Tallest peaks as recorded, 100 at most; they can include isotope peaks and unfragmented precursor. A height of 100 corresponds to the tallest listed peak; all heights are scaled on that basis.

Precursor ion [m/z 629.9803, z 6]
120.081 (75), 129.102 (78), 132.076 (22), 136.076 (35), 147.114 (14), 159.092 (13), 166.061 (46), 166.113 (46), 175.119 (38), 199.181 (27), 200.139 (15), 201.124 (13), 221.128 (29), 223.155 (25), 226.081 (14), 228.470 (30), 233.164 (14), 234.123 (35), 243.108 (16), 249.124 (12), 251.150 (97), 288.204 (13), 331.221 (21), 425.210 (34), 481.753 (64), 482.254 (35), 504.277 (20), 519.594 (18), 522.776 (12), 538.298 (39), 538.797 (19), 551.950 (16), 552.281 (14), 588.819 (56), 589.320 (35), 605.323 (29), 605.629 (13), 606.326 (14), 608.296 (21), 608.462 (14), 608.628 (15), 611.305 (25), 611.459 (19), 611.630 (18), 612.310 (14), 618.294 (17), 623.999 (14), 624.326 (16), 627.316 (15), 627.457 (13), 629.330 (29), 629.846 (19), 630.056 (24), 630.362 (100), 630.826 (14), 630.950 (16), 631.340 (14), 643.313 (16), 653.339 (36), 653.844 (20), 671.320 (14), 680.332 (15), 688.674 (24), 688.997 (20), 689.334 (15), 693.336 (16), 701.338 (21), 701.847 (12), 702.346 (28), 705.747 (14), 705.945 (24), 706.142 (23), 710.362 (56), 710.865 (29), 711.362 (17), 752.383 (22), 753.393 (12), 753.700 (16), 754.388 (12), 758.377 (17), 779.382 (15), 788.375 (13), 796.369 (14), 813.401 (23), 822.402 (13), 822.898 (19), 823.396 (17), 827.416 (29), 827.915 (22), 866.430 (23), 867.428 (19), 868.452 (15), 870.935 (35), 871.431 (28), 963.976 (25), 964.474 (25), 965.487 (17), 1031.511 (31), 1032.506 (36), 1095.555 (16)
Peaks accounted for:
175.119 y1
331.221 y2
166.113 y2++
425.210 y8++
481.753 y9++
538.298 y10++
588.819 y11++
653.339 y12++
710.362 y13++
519.594 y14+++
827.416 y15++
551.950 y15+++
870.935 y16++
963.976 y17++
1032.506 y18++
688.674 y18+++
813.401 y21+++
251.150 b2
223.155 a2
120.081 imm(F)
159.092 imm(W)
482.254 y9++ M+1
538.797 y10++ M+1
552.281 y15+++ M+1
589.320 y11++ M+1
653.844 y12++ M+1
710.865 y13++ M+1
711.362 y13++ M+2
827.915 y15++ M+1
871.431 y16++ M+1
964.474 y17++ M+1
Rank 1: LHTFESHKDEIFQVHWSPHNETILASSGTDRR (confidence 90%)
Mods: none; Formula: C166H248N50O52; Calculated monoisotopic mass: 3773.8299 Da; Mass error: +2.2 ppm; Bonds covered: 15 of 31; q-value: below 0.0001; Species: Homo sapiens; Residues the ladder does not order: L1-H2, T3-I11, F12-V14, A25-D30

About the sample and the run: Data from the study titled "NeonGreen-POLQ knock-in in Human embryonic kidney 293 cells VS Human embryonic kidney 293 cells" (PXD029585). Taxon: Homo sapiens. Recorded for this sample: strain: HEK-293T; material: nuclear extract; extract: mNeonGreen-Trap immunoprecipitation. Cleavage enzyme: trypsin. Fragment spectra were generated by HCD and measured on Orbitrap Exploris 480.